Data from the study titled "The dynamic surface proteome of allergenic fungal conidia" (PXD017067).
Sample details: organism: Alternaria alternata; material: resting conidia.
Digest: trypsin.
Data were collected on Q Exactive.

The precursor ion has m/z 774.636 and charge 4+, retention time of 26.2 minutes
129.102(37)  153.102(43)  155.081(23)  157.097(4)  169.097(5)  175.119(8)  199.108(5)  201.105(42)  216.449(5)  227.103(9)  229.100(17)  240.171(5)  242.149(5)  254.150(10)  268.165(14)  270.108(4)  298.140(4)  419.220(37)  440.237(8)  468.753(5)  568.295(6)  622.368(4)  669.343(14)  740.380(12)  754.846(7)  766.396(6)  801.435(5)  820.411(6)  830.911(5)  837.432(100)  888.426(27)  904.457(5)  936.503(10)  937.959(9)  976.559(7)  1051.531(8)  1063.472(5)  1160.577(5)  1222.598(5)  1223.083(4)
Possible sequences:
1) GVPMPGLPTRPKEPEAEEEDVPATQHQR - probable
Mods: none
Formula: C132H211N39O45S
Monoisotopic mass: 3094.5142 Da
Matched intensity: 74%
Cleavages seen: 12 of 27
Residues whose order the peaks leave open: G1-V2, P5-L7, P8-E19, H26-Q27
Annotated peaks: 129.102 a2, 155.081 int(PG), 157.097 b2, 169.097 int(PA), 175.119 y1, 199.108 int(PT), 201.105 int(PM-28), 227.103 int(EP), 229.100 int(PM), 254.150 b3, 268.165 int(PGL), 298.140 int(PEA), 419.220 y7^2+, 440.237 y3, 468.753 y8^2+, 568.295 y4, 622.368 int(PGLPTR), 669.343 y5, 740.380 y6, 820.411 y7-17, 837.432 y7, 904.457 y24^3+, 936.503 y8, 1051.531 y9, 1222.598 y21^2+